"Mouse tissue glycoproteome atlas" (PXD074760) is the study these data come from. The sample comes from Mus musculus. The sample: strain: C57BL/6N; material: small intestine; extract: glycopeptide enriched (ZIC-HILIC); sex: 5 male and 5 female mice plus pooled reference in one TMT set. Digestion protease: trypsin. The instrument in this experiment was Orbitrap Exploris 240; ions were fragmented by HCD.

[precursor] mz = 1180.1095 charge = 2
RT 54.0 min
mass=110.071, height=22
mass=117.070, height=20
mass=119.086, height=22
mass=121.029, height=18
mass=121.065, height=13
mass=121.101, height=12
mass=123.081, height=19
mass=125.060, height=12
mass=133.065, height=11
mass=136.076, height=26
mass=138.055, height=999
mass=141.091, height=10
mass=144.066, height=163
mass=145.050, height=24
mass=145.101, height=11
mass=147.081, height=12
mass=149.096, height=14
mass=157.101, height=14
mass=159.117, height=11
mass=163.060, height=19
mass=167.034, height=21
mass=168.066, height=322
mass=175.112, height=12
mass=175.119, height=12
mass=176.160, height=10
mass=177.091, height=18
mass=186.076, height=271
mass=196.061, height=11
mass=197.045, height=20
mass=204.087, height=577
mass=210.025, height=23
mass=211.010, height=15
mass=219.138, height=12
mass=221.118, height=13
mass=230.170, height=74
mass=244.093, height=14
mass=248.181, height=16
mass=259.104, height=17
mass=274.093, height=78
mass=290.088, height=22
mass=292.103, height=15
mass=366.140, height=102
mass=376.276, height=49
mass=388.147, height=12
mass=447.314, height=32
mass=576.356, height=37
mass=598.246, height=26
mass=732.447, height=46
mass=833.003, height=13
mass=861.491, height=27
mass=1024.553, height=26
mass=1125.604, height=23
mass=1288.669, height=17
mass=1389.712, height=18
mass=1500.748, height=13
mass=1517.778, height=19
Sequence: EVSGNELIQTYTYEGVEAK(tmt)
Confidence: 90%
Modifications: a TMT 6/10/11-plex tag on K19
Elemental formula: C101[13C]4H164N23[15N]O37
Calculated monoisotopic mass: 2358.1794 Da
Error: +10.6 ppm
Intensity explained: 12%
Cleavages seen: 10 of 18
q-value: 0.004
Taxon: Mus musculus
Precursor neutral mass: 2358.204 Da
Order not fixed by the main ion series: E1-I8, G15-V16
Assignments: 136.08 = Y immonium, 230.17 = intact tag, 376.28 = y1, 447.31 = y2, 576.36 = y3, 598.25 = b6-H2O, 732.45 = y5, 861.49 = y6, 1024.55 = y7, 1125.60 = y8, 1288.67 = y9, 1389.71 = y10, 1500.75 = y11-NH3, 1517.78 = y11